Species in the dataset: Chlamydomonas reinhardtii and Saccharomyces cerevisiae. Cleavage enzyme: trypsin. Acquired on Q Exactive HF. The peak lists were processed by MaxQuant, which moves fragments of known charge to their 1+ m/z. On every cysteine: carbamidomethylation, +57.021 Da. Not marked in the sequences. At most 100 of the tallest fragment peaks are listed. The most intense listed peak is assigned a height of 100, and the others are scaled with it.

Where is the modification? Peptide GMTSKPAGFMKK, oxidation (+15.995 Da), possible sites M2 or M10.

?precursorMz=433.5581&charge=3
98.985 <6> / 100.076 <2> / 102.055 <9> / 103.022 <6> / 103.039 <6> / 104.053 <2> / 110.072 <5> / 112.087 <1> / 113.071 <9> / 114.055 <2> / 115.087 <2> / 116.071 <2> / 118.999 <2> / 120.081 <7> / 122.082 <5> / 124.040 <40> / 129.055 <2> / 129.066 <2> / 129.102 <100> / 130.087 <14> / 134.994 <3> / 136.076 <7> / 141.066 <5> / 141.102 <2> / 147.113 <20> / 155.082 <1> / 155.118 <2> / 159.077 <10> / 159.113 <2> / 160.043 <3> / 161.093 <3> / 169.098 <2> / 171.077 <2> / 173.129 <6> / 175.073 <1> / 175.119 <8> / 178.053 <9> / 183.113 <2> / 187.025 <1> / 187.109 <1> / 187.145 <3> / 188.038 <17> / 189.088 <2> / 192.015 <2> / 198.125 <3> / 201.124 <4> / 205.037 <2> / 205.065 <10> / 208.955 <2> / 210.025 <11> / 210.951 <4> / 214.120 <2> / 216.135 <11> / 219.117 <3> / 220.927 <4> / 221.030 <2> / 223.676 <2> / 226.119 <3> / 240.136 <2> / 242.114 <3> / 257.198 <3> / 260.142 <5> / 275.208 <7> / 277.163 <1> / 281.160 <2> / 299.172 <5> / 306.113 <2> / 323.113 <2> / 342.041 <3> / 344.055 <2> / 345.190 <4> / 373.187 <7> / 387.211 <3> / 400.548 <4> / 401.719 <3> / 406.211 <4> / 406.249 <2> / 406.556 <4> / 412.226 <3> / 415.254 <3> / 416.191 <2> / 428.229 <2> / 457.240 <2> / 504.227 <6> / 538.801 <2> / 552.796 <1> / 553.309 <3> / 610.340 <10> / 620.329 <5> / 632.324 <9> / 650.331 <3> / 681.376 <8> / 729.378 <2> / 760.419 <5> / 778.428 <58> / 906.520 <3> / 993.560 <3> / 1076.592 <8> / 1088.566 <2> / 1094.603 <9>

b2 at 205.065, y5 at 610.340 and y7 at 778.428 will fit M2 but will not fit M10. M2 bears the modification, and the peptide is GM(+15.99)TSKPAGFMKK.

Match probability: 99%
Fragment assignments: 129.102 (y1-H2O); 778.428 (y7); 147.113 (y1); 130.087 (y1-NH3); 205.065 (b2); 610.340 (y5); 1094.603 (y10); 632.324 (PAGFMK internal); 681.376 (y6); 1076.592 (y10-H2O); 373.187 (PAGF internal); 120.081 (immonium F); 275.208 (y2); 504.227 (PAGFM internal); 141.066 (b2-CH4SO); 226.119 (PAG internal); 412.226 (parent-CH4SO³⁺); 257.198 (y2-H2O); 993.560 (y9); 242.114 (b3-CH4SO); 906.520 (y8); 104.053 (immonium M); 406.249 (y3); 538.801 (y10-H2O²⁺); 306.113 (b3); 457.240 (b5-CH4SO); 277.163 (y4²⁺)